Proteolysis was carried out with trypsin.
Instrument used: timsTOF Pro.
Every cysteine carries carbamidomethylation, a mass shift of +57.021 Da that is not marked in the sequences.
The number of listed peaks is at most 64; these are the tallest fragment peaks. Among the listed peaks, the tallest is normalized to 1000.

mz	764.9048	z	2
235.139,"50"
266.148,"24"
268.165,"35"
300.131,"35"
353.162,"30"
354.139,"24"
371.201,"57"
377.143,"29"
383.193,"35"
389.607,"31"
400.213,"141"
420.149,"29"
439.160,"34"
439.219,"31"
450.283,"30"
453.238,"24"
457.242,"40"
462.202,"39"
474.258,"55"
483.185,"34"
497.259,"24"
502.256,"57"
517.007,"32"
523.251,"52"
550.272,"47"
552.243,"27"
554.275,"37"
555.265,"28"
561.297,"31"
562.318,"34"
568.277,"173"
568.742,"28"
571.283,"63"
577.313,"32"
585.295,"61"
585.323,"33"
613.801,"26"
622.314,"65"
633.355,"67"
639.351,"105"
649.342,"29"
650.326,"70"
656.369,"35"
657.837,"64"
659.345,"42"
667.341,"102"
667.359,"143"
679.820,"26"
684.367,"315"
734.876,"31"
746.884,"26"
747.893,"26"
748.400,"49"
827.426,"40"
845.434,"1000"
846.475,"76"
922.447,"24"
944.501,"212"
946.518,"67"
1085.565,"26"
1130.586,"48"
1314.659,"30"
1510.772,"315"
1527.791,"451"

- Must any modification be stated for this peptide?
  No, none to report.

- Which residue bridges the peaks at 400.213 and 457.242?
  The spacing comes out at 57.029. That corresponds to glycine (G), residue mass 57.021.

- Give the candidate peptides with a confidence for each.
  LTANGQVPDANTLSK - 99%

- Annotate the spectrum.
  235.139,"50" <n/a>
266.148,"24" <n/a>
268.165,"35" <b3-H2O>
300.131,"35" <internal NGQ>
353.162,"30" <n/a>
354.139,"24" <n/a>
371.201,"57" <n/a>
377.143,"29" <n/a>
383.193,"35" <b4-NH3>
389.607,"31" <n/a>
400.213,"141" <b4>
420.149,"29" <n/a>
439.160,"34" <n/a>
439.219,"31" <n/a>
450.283,"30" <n/a>
453.238,"24" <n/a>
457.242,"40" <b5>
462.202,"39" <n/a>
474.258,"55" <n/a>
483.185,"34" <n/a>
497.259,"24" <n/a>
502.256,"57" <n/a>
517.007,"32" <n/a>
523.251,"52" <n/a>
550.272,"47" <n/a>
552.243,"27" <n/a>
554.275,"37" <n/a>
555.265,"28" <n/a>
561.297,"31" <n/a>
562.318,"34" <y5>
568.277,"173" <b6-NH3>
568.742,"28" <n/a>
571.283,"63" <n/a>
577.313,"32" <n/a>
585.295,"61" <b6>
585.323,"33" <n/a>
613.801,"26" <y12-NH3++>
622.314,"65" <y12++>
633.355,"67" <y6>
639.351,"105" <n/a>
649.342,"29" <n/a>
650.326,"70" <n/a>
656.369,"35" <a7>
657.837,"64" <y13++>
659.345,"42" <n/a>
667.341,"102" <b7-NH3>
667.359,"143" <n/a>
679.820,"26" <n/a>
684.367,"315" <b7>
734.876,"31" <n/a>
746.884,"26" <n/a>
747.893,"26" <n/a>
748.400,"49" <n/a>
827.426,"40" <y8-H2O>
845.434,"1000" <y8>
846.475,"76" <n/a>
922.447,"24" <n/a>
944.501,"212" <y9>
946.518,"67" <n/a>
1085.565,"26" <n/a>
1130.586,"48" <n/a>
1314.659,"30" <y13>
1510.772,"315" <n/a>
1527.791,"451" <n/a>

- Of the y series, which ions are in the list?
  y5, y6, y8, y9, y12 and y13.

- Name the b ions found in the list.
  b4, b5, b6 and b7.

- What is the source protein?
  Ribosomal protein P2 (BruAb1_0456, Q57ET3), residues 164 to 178.

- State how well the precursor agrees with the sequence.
  From the calculated m/z, 764.9019, an error of +3.8 ppm follows.